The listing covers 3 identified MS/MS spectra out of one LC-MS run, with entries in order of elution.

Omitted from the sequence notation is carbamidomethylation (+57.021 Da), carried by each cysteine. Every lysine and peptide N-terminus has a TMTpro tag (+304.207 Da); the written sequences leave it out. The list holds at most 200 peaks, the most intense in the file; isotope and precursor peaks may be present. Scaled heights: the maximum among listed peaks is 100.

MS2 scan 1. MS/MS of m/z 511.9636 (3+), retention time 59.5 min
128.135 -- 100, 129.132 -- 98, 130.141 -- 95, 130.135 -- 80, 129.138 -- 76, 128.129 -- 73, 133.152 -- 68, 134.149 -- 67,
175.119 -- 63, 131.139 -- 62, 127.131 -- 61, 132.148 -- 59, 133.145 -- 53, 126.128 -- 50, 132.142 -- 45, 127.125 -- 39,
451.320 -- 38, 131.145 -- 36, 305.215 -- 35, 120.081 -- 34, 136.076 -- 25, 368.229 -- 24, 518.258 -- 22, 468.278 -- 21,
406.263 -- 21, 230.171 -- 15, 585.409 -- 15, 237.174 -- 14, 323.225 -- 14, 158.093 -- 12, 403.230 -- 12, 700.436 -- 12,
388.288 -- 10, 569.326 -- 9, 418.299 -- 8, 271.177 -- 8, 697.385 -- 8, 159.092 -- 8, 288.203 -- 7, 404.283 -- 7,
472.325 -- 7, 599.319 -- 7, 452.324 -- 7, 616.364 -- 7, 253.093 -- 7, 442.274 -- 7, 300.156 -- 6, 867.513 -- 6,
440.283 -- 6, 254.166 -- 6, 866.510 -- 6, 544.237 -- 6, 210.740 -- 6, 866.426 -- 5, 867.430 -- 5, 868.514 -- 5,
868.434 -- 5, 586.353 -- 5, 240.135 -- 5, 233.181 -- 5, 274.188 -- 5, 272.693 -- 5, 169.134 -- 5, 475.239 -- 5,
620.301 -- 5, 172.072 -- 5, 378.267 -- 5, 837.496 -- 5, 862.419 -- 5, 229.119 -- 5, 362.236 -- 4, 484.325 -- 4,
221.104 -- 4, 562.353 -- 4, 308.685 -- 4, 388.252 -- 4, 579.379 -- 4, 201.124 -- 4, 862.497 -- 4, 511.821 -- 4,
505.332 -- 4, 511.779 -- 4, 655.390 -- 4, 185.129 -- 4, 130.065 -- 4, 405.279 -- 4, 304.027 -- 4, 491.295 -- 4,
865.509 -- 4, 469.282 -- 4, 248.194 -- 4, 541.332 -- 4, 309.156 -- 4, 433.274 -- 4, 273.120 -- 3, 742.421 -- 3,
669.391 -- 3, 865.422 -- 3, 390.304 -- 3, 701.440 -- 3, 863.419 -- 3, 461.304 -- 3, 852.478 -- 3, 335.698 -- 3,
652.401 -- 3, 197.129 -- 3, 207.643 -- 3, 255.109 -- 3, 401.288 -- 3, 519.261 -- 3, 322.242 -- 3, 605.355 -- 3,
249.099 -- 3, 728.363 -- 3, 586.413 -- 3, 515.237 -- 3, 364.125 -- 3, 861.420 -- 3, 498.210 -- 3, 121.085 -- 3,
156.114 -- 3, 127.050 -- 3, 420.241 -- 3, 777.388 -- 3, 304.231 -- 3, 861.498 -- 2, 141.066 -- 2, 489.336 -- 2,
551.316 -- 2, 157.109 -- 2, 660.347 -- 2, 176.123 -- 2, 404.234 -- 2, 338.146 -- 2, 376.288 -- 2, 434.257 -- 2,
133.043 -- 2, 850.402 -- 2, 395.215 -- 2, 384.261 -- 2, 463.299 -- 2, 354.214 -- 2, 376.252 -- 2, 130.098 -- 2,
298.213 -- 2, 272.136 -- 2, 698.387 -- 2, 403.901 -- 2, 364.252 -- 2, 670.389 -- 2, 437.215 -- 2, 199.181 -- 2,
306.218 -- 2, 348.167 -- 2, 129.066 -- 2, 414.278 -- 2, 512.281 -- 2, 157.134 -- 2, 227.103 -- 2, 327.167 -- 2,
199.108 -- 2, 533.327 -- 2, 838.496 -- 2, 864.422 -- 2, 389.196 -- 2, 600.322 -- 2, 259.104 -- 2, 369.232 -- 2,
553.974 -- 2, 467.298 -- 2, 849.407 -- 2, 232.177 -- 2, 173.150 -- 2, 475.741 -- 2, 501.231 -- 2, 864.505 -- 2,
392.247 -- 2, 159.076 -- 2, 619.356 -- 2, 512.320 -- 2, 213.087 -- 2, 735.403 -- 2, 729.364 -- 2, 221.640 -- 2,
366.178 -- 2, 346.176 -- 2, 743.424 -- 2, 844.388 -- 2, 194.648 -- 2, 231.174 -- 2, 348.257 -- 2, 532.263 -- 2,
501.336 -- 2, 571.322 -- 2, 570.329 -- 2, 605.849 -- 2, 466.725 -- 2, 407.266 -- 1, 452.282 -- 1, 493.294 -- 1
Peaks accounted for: 175.119 y_1 +R, 288.203 y_2 +L, 401.288 y_3 +L, 472.325 y_4 +A, 585.409 y_5 +L, 700.436 y_6 +D, 837.496 y_7 +H, 406.263 b_1 +T, 569.326 b_2 +Y, 697.385 b_3 +Q, 475.239 b_5²⁺ +HD, 157.109 y_1-H2O, 158.093 y_1-NH3, 271.177 y_2-NH3, 384.261 y_3-NH3, 551.316 b_2-H2O, 466.725 b_5-NH3²⁺, 378.267 a_1, 541.332 a_2, 669.391 a_3, 298.213 int. LAL, 300.156 int. DLA, 366.178 int. HDL, 437.215 int. HDLA, 136.076 immonium Y, 305.215 whole tag, 126.128 tag reporter, 127.125 tag reporter, 127.131 tag reporter, 128.129 tag reporter, 128.135 tag reporter, 129.132 tag reporter, 129.138 tag reporter, 130.135 tag reporter, 130.141 tag reporter, 131.139 tag reporter, 131.145 tag reporter, 132.142 tag reporter, 132.148 tag reporter, 133.145 tag reporter, 133.152 tag reporter, 134.149 tag reporter, 176.123 y_1 isotope, 306.218 whole tag isotope, 407.266 b_1 isotope, 475.741 b_5²⁺ isotope, 570.329 b_2 isotope, 586.413 y_5 isotope, 670.389 a_3 isotope, 698.387 b_3 isotope, 701.440 y_6 isotope, 838.496 y_7 isotope
Leading candidate: TYQHDLALLR (prob. 0.99)

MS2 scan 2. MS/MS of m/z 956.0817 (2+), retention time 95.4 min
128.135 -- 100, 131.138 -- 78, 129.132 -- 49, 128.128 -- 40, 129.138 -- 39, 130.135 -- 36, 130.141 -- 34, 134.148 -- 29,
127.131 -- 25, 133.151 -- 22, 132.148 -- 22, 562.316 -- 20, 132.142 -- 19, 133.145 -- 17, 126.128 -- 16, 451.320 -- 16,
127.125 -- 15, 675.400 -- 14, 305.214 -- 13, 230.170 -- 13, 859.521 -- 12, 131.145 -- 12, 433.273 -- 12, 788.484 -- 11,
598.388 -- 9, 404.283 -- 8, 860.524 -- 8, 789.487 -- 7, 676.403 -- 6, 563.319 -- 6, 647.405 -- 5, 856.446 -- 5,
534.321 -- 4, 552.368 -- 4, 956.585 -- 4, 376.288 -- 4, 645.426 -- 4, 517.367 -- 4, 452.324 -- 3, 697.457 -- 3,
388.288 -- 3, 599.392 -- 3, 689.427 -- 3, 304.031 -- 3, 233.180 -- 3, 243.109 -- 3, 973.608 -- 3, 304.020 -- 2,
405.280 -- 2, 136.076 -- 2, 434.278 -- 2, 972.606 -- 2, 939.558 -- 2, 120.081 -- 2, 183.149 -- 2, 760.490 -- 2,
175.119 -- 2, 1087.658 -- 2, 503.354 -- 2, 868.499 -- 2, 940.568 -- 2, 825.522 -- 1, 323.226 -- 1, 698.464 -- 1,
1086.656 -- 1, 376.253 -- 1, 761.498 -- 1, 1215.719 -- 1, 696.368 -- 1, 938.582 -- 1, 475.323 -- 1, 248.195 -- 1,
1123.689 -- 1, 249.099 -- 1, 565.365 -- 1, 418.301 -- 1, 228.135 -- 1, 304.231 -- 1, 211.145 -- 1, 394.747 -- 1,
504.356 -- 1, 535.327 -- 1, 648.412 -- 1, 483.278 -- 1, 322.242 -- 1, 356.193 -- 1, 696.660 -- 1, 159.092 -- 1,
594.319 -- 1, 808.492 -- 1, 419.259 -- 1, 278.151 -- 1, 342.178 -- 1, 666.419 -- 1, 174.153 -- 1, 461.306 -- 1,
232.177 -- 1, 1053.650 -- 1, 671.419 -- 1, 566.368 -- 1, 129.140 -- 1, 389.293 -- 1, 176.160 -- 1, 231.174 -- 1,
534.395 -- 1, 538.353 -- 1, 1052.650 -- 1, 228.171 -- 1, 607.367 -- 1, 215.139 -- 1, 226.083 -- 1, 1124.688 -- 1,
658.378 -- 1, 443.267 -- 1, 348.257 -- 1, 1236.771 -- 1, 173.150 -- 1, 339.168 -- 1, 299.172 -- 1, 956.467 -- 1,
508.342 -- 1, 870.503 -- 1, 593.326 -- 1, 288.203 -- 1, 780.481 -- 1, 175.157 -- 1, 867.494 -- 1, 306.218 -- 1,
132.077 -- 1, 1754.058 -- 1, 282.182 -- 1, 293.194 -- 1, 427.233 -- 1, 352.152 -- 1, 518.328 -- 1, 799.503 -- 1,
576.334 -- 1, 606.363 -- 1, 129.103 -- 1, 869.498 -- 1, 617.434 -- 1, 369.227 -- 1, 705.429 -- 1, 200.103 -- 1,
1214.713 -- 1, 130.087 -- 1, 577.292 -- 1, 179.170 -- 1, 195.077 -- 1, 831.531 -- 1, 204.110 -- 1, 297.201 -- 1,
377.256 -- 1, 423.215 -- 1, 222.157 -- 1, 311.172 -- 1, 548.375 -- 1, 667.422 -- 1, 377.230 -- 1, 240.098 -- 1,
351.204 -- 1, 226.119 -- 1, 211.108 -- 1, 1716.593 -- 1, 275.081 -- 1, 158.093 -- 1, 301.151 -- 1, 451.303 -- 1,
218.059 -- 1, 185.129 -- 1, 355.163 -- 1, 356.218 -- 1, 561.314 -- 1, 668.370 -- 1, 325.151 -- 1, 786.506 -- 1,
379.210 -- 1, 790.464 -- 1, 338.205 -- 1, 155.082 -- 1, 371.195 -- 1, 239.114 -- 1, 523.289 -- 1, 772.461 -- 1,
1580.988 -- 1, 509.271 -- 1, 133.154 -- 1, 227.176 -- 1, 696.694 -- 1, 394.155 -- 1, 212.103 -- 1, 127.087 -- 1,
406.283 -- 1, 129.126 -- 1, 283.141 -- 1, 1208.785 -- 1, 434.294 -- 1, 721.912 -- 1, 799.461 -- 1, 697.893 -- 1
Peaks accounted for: 451.320 y_1 +K, 598.388 y_2 +F, 697.457 y_3 +V, 825.522 y_4 +Q, 939.558 y_5 +N, 1052.650 y_6 +I, 1123.689 y_7 +A, 1236.771 y_8 +L, 433.273 b_1 +Q, 562.316 b_2 +E, 675.400 b_3 +I, 788.484 b_4 +L, 859.521 b_5 +A, 972.606 b_6 +I, 1086.656 b_7 +N, 1214.713 b_8 +Q, 434.294 y_1-NH3, 808.492 y_4-NH3, 658.378 b_3-NH3, 405.280 a_1, 534.321 a_2, 647.405 a_3, 760.490 a_4, 831.531 a_5, 185.129 int. LA, 227.176 int. IL, 228.135 int. IN, 243.109 int. NQ, 299.172 int. AIN, 338.205 int. EIL-H2O, 342.178 int. NQV, 356.193 int. INQ, 356.218 int. EIL, 427.233 int. AINQ, 120.081 immonium F, 305.214 whole tag, 126.128 tag reporter, 127.125 tag reporter, 127.131 tag reporter, 128.128 tag reporter, 128.135 tag reporter, 129.126 tag reporter, 129.132 tag reporter, 129.138 tag reporter, 129.140 tag reporter, 130.135 tag reporter, 130.141 tag reporter, 131.138 tag reporter, 131.145 tag reporter, 132.142 tag reporter, 132.148 tag reporter, 133.145 tag reporter, 133.151 tag reporter, 133.154 tag reporter, 134.148 tag reporter, 306.218 whole tag isotope, 406.283 a_1 isotope, 434.278 b_1 isotope, 452.324 y_1 isotope, 535.327 a_2 isotope, 563.319 b_2 isotope, 599.392 y_2 isotope, 648.412 a_3 isotope, 676.403 b_3 isotope, 698.464 y_3 isotope, 761.498 a_4 isotope, 789.487 b_4 isotope, 860.524 b_5 isotope, 940.568 y_5 isotope, 973.608 b_6 isotope, 1053.650 y_6 isotope, 1087.658 b_7 isotope, 1124.688 y_7 isotope
Leading candidate: QEILAINQVFK (prob. 0.99)

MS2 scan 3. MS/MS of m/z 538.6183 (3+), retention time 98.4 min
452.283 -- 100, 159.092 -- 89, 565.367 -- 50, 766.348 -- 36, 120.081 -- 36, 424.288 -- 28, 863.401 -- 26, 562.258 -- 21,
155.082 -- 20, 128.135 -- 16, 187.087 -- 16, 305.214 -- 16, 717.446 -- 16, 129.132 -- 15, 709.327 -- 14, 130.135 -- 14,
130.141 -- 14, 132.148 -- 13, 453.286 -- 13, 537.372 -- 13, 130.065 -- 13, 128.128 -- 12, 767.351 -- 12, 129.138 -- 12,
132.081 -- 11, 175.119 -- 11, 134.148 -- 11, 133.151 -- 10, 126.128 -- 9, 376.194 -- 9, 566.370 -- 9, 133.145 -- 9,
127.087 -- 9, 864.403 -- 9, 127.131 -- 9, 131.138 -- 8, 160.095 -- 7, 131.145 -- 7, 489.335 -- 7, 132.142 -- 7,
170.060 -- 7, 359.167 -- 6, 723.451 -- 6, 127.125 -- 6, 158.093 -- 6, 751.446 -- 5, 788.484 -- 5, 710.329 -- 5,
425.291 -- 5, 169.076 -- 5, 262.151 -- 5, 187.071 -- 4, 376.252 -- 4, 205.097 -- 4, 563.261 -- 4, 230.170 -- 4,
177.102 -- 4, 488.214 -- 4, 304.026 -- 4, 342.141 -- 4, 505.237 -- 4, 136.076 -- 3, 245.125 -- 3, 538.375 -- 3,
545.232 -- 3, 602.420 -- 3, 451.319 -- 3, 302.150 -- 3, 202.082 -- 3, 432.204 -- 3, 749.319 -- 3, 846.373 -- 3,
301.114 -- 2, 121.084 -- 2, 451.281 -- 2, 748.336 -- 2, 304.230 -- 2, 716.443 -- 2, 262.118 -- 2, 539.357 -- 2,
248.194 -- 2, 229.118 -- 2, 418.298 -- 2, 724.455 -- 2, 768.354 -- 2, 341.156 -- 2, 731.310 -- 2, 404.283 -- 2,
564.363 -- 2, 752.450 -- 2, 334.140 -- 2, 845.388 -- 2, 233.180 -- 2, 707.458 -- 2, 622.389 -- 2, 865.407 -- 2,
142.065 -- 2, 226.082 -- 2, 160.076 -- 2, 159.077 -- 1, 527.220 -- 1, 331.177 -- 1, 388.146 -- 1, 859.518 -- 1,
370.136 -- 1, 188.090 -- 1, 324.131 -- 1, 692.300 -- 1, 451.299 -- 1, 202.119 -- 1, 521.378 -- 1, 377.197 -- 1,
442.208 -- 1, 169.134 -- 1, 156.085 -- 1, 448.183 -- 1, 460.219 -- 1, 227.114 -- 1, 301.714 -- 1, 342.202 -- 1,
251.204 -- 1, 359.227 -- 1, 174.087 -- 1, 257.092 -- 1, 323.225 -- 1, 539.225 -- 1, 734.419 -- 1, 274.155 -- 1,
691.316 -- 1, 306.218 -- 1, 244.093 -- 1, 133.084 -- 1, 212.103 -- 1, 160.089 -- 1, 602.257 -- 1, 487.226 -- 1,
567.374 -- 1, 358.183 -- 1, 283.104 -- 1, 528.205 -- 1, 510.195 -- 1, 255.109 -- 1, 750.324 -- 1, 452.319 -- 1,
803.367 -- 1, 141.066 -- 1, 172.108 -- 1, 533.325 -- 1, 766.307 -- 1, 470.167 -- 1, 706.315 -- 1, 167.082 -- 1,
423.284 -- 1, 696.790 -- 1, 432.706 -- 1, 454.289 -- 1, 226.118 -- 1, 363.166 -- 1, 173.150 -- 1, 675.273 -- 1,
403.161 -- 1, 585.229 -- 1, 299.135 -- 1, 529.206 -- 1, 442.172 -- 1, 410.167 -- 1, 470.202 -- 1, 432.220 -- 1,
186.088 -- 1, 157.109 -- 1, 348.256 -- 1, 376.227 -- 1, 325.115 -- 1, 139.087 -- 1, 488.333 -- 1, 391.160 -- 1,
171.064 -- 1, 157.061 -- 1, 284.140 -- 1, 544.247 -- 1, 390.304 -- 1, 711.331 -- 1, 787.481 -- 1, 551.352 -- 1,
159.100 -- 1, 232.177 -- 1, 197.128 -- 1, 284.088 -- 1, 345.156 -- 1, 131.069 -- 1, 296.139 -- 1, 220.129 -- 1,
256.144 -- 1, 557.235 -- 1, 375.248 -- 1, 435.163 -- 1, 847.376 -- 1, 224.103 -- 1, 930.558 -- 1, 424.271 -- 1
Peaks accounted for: 175.119 y_1 +R, 262.151 y_2 +S, 376.194 y_3 +N, 505.237 y_4 +E, 562.258 y_5 +G, 709.327 y_6 +F, 766.348 y_7 +G, 863.401 y_8 +P, 432.204 y_8²⁺, 452.283 b_1 +F, 565.367 b_2 +L, 751.446 b_3 +W, 157.109 y_1-H2O, 158.093 y_1-NH3, 245.125 y_2-NH3, 358.183 y_3-H2O, 359.167 y_3-NH3, 487.226 y_4-H2O, 488.214 y_4-NH3, 544.247 y_5-H2O, 545.232 y_5-NH3, 691.316 y_6-H2O, 692.300 y_6-NH3, 748.336 y_7-H2O, 749.319 y_7-NH3, 845.388 y_8-H2O, 846.373 y_8-NH3, 424.288 a_1, 723.451 a_3, 127.087 int. PG-CO, 155.082 int. PG, 159.077 int. GE-CO, 174.087 int. NS-CO, 177.102 int. GF-CO, 187.071 int. GE, 202.082 int. NS, 205.097 int. GF, 226.082 int. EN-H2O, 244.093 int. EN, 256.144 int. WP-CO, 262.118 int. GFG, 283.104 int. GEN-H2O, 284.140 int. WP, 301.114 int. GEN, 302.150 int. PGF, 334.140 int. FGE, 388.146 int. GENS, 391.160 int. GFGE, 448.183 int. FGEN, 602.257 int. PGFGEN, 120.081 immonium F, 159.092 immonium W, 305.214 whole tag, 126.128 tag reporter, 127.125 tag reporter, 127.131 tag reporter, 128.128 tag reporter, 128.135 tag reporter, 129.132 tag reporter, 129.138 tag reporter, 130.135 tag reporter, 130.141 tag reporter, 131.138 tag reporter, 131.145 tag reporter, 132.142 tag reporter, 132.148 tag reporter, 133.145 tag reporter, 133.151 tag reporter, 134.148 tag reporter, 121.084 immonium F isotope, 156.085 int. PG isotope, 306.218 whole tag isotope, 377.197 y_3 isotope, 425.291 a_1 isotope, 432.706 y_8²⁺ isotope, 453.286 b_1 isotope, 454.289 b_1 2nd isotope, 563.261 y_5 isotope, 566.370 b_2 isotope, 567.374 b_2 2nd isotope, 710.329 y_6 isotope, 711.331 y_6 2nd isotope, 724.455 a_3 isotope, 750.324 y_7-NH3 isotope, 752.450 b_3 isotope, 767.351 y_7 isotope, 768.354 y_7 2nd isotope, 847.376 y_8-NH3 isotope, 864.403 y_8 isotope, 865.407 y_8 2nd isotope
Leading candidate: FLWPGFGENSR (prob. 0.99)

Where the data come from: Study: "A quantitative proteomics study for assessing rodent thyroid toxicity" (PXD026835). The analysed material came from Rattus norvegicus. Male Wistar rats were fed the direct thyroid toxicant propylthiouracil or the indirect toxicant phenytoin at two doses for 2 or 4 weeks, or 4 weeks plus 2 weeks recovery, with vehicle-diet controls, to study thyroid toxicity by multi-omics. Liver and thyroid proteomes were measured in TMTpro 16-plex mixes, each combining treatment groups, controls and a pooled reference. The runs here are the two fractions of one liver TMT mix. Sample details: strain: Wistar (RjHan:WI), male; material: liver; fraction: 1. The peptides come from proteins digested with trypsin. Instrument and fragmentation method: Q Exactive HF, HCD.